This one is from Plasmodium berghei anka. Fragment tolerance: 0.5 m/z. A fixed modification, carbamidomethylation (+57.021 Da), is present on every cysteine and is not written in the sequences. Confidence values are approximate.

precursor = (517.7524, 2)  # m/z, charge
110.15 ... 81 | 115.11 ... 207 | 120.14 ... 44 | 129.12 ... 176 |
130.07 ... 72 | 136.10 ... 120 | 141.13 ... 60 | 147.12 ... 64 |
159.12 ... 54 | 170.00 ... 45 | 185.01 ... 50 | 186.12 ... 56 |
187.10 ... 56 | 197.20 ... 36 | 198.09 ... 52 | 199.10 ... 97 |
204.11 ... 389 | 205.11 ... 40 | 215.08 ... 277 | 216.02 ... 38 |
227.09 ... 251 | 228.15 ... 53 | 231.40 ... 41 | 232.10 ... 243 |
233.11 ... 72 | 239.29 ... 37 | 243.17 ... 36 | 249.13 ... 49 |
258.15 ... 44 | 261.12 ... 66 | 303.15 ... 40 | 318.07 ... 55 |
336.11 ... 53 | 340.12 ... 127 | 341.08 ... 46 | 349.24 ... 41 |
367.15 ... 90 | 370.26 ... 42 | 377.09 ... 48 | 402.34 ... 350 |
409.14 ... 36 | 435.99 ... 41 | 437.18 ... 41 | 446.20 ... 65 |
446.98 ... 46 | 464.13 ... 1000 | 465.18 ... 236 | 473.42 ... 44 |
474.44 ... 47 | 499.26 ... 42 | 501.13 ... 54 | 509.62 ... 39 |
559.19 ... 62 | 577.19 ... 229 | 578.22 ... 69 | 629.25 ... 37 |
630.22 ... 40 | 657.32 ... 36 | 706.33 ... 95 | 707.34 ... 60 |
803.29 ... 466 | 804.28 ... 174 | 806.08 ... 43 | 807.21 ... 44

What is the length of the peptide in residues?
Length: 9 residues.

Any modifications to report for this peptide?
No, none.

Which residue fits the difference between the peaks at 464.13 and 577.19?
They sit 113.06 apart, and that matches leucine or isoleucine (L/I) (residue mass 113.08).

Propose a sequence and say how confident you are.
ACPEIPYGK
Confidence: 99%

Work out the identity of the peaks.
{"147.12": "y1 +K", "367.15": "y3 +YG", "464.13": "y4 +P", "577.19": "y5 +I", "706.33": "y6 +E", "803.29": "y7 +P", "402.34": "y7^2", "232.10": "b2 +AC", "129.12": "y1-H2O", "186.12": "y2-H2O", "187.10": "y2-NH3", "349.24": "y3-H2O", "204.11": "y2 or a2", "136.10": "imm. Y", "465.18": "y4 13C", "578.22": "y5 13C", "804.28": "y7 13C"}

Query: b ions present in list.
b2.

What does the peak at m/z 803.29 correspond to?
The ion y7 accounts for m/z 803.29: the last 7 residues (PEIPYGK), charge 1+.

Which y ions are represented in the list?
y1, y3, y4, y5, y6 and y7.